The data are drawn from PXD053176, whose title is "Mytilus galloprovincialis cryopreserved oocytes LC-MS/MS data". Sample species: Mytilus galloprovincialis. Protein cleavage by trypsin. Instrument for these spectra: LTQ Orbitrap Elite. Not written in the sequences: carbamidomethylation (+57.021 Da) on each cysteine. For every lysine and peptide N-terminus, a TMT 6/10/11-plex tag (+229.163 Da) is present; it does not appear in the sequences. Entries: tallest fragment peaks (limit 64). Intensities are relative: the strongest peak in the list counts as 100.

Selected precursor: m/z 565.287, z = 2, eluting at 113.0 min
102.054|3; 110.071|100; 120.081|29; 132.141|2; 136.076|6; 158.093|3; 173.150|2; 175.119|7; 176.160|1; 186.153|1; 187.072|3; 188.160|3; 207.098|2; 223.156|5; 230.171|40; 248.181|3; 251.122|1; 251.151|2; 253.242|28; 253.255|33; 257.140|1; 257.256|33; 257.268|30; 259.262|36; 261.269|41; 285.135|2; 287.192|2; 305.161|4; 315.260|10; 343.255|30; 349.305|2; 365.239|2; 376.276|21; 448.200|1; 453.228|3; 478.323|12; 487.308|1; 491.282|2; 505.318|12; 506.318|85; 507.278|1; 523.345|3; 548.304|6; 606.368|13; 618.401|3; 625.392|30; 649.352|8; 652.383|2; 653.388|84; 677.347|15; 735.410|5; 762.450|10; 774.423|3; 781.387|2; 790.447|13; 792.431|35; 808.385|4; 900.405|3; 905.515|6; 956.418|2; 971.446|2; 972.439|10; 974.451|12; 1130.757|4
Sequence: GGFGEMFR
Estimated probability: 90%
PTMs: only the fixed ones | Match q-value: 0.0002 | Source protein: Outer membrane protein insertion porin family (MGAL_10B019487, A0A8B6BL78) | Position in protein: 240-247
Ion assignments:
102.054	Imm-E
120.081	Imm-F
158.093	y(1)-17
175.119	y(1)
230.171	whole tag
287.192	b(1)
305.161	y(2)-17
453.228	y(3)
491.282	b(3)
548.304	b(4)
649.352	a(5)
677.347	b(5)
808.385	b(6)